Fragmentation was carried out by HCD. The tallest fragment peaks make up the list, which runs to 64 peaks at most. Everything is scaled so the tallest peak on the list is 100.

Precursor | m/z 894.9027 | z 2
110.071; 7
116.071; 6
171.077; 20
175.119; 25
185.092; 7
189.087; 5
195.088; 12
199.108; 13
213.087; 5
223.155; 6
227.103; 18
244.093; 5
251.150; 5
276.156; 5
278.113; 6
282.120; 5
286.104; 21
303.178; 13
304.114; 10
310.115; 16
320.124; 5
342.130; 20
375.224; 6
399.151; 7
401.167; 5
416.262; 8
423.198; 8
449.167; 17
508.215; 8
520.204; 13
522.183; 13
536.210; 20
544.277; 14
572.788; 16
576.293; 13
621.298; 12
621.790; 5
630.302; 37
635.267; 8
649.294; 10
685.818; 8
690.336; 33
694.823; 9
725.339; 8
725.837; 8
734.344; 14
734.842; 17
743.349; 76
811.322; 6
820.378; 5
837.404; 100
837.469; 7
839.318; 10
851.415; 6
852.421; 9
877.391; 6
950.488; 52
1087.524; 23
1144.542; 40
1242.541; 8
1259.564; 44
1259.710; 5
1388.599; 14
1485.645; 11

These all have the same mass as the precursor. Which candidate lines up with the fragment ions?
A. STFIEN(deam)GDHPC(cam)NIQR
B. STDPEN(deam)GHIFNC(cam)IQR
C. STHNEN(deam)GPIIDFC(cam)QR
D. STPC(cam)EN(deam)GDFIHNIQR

B, namely STDPEN(deam)GHIFNC(cam)IQR. Matched b and y ions per candidate: 5 for A, 16 for B, 3 for C and 4 for D.

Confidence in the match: 0.99
What each peak is: 110.071 = imm. H; 171.077 = b2-H2O; 175.119 = y1; 185.092 = int. DP-CO; 189.087 = b2; 195.088 = int. GH; 199.108 = int. PE-CO; 213.087 = int. DP; 223.155 = int. HI-CO; 227.103 = int. PE; 251.150 = int. HI; 286.104 = b3-H2O; 303.178 = y2; 304.114 = b3; 310.115 = int. N(deam)GH; 342.130 = int. DPE; 399.151 = int. PEN(deam)G; 401.167 = b4; 416.262 = y3; 423.198 = int. N(deam)GHI; 536.210 = int. PEN(deam)GH; 544.277 = y8²⁺; 572.788 = y9²⁺; 576.293 = y4; 621.790 = y10-NH3²⁺; 630.302 = y10²⁺; 649.294 = int. PEN(deam)GHI; 685.818 = y11-H2O²⁺; 690.336 = y5; 694.823 = y11²⁺; 734.344 = y12-H2O²⁺; 734.842 = y12-NH3²⁺; 743.349 = y12²⁺; 811.322 = a8; 820.378 = y6-NH3; 837.404 = y6; 839.318 = b8; 950.488 = y7